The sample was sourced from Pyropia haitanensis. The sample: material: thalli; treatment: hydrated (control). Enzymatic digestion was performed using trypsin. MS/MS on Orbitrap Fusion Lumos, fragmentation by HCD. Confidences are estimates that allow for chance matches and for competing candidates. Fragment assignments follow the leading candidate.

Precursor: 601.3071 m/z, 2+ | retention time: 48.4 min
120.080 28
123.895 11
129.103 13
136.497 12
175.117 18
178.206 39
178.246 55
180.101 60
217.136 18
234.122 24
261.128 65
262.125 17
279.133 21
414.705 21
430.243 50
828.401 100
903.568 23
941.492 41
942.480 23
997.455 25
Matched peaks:
y1	175.12
b2	261.13
y7++	414.71
y4	430.24
y7	828.40
y8	941.49
Top hit: IM(ox)LPWDPTGR - 90%
Mods: oxidation on M2
Monoisotopic mass: 1200.5961 Da
Error: +2.9 ppm
Share of listed intensity explained: 44%